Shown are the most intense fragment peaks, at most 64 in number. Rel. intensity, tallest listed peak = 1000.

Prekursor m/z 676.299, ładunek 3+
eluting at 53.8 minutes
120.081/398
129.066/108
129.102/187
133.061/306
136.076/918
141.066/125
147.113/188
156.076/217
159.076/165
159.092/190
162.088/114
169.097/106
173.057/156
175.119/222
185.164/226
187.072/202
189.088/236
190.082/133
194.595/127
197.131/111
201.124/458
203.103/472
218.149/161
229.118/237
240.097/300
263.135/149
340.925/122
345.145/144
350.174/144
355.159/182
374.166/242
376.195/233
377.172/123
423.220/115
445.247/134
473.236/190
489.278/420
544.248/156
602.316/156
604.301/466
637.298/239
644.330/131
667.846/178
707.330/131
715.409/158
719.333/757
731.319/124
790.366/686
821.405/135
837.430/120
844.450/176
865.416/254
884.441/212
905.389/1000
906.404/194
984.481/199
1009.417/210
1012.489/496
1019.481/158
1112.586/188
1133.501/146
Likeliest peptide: TSGQVEEYDLDADDINSR
Chance of being right: 0.99
Competing matches: -
Share of listed intensity explained: 39% | Protein's organism: Homo sapiens | Observed mass: 2025.875 Da | Order not fixed by the main ion series: T1-S2, G3-Q4, N16-S17
Fragment annotation: 136.076 = imm Y | 175.119 = y1 | 189.088 = b2 | 374.166 = b4 | 376.195 = y3 | 473.236 = b5 | 489.278 = y4 | 604.301 = y5 | 719.333 = y6 | 731.319 = b7 | 790.366 = y7 | 905.389 = y8 | 1009.417 = b9 | 1133.501 = y10

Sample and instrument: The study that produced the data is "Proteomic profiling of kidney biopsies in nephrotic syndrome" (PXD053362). Species: Homo sapiens. Cleavage enzyme: trypsin. Instrument: Orbitrap Exploris 480, HCD.